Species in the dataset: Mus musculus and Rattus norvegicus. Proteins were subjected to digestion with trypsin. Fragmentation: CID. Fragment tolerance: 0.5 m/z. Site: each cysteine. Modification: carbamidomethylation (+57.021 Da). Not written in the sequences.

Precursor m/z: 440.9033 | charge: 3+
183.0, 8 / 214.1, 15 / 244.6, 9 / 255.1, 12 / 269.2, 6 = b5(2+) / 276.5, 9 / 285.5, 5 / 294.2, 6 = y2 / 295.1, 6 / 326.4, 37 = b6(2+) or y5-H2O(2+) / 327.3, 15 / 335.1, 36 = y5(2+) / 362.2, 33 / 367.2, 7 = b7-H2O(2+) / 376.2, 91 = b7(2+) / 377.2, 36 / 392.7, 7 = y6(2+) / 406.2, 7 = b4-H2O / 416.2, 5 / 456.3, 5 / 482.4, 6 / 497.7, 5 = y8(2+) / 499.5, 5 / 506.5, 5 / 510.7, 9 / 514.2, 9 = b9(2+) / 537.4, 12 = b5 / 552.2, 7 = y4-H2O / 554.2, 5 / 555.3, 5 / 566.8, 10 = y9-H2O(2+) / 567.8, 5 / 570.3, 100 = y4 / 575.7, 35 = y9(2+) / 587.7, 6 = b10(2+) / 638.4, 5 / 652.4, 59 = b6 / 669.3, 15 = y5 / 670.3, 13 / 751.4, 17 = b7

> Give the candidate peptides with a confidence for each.
GLRPLDVEFM(ox)K
Match confidence: 99%